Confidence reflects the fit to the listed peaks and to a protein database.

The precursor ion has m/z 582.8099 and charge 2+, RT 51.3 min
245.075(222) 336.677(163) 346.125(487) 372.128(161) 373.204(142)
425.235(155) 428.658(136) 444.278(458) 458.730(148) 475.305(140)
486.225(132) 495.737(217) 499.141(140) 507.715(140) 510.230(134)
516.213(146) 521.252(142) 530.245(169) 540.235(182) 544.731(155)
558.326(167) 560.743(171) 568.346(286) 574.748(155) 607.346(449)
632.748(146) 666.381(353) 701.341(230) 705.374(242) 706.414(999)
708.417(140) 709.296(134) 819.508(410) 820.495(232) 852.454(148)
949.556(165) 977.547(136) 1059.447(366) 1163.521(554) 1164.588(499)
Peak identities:
y4 444.278
y5 +Y 607.346
y6 +V 706.414
b3 +TDE 346.125
First choice: TDEIVYSIPK
ID confidence: 0.90
PTMs: none
Molecular formula: C53H85N11O18
Calculated mass: 1163.6074 Da
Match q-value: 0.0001
Protein match: Predicted metalloprotease, contains C-terminal PDZ domain (SAMN05444388_105107, A0A1M5NS18)
Residues: 54-63
Measured neutral mass: 1163.605 Da
Residues whose order the peaks leave open: T1-E3, S7-K10

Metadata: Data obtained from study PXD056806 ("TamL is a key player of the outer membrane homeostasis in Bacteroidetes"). Material from Flavobacterium johnsoniae was analysed. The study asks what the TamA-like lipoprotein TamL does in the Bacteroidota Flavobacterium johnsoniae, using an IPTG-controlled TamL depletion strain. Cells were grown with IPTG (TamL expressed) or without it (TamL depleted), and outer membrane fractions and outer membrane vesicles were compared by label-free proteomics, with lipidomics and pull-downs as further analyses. Sample details: medium: CYE medium. The digesting enzyme was trypsin. Measurements were performed with timsTOF Pro as the instrument.